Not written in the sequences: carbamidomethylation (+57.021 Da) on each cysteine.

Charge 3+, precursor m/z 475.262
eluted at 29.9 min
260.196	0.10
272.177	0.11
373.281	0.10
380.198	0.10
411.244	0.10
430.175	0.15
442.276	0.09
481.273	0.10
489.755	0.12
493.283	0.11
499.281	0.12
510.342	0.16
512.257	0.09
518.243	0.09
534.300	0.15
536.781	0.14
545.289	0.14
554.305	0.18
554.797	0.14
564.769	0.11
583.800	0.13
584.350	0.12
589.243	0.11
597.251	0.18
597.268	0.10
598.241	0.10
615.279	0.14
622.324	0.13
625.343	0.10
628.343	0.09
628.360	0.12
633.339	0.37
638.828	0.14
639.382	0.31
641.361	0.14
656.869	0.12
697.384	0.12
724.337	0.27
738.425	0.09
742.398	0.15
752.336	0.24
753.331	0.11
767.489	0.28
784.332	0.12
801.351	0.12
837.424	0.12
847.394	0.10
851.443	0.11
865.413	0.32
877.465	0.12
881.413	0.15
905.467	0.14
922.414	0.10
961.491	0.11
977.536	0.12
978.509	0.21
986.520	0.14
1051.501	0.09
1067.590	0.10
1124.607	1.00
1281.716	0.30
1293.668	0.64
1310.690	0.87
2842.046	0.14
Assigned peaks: 260.196 -> y2; 373.281 -> y3; 510.342 -> y4; 639.382 -> y5; 767.489 -> y6; 1067.590 -> y9; 534.300 -> y9 2+; 1124.607 -> y10; 1310.690 -> y11; 1051.501 -> b9; 1293.668 -> y11-NH3; 272.177 -> a2; 380.198 -> int. EHL; 430.175 -> int. WGAD; 493.283 -> int. EHLL
Assignment: IWGADNKEHLLK - 99%
PTMs: none | Molecular formula: C65H102N18O18 | Matched intensity: 38% | Bonds covered: 8 of 11

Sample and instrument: Sample from Adineta vaga. The sample: material: whole animal soluble protein extract. Digestion of the proteins employed trypsin. Spectra were acquired on timsTOF Pro.